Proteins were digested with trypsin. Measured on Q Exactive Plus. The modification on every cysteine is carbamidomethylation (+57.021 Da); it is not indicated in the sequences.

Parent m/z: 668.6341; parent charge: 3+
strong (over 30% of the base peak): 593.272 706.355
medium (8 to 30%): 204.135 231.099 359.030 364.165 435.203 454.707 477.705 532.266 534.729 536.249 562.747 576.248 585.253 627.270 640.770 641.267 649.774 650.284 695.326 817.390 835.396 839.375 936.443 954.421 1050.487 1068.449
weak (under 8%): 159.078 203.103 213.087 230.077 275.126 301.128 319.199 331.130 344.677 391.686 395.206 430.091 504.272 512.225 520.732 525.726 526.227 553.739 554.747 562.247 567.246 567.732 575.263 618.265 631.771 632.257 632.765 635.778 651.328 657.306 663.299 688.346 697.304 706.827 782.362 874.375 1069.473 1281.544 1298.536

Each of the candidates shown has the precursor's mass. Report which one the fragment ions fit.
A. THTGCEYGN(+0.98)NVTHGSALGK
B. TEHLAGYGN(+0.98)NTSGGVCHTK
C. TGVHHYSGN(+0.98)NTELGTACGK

The answer is C, TGVHHYSGN(+0.98)NTELGTACGK. Matched b and y ions: 1 for A, 1 for B and 23 for C.

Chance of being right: 95%
Matched peaks: y2 at 204.135, y3 at 364.165, y4 at 435.203, y5 at 536.249, y6 at 593.272, y7 at 706.355, y8 at 835.396, y9 at 936.443, y10 at 1050.487, b2 at 159.078, b4 at 395.206, b5 at 532.266, b6 at 695.326, b7 at 782.362, b7++ at 391.686, b8 at 839.375, b9 at 954.421, b9++ at 477.705, b10 at 1068.449, b10++ at 534.729, b11++ at 585.253, b12 at 1298.536, b12++ at 649.774, y6-H2O at 575.263, y6-NH3 at 576.248, y7-H2O at 688.346, y7-H2O++ at 344.677, y8-H2O at 817.390, b10-H2O++ at 525.726, b12-H2O++ at 640.770, b12-NH3++ at 641.267, b13-H2O++ at 697.304, a5 at 504.272, internal-TE-CO at 203.103, internal-TE-H2O at 213.087, internal-N(+0.98)N at 230.077, internal-TE at 231.099, internal-HH at 275.126, internal-HY at 301.128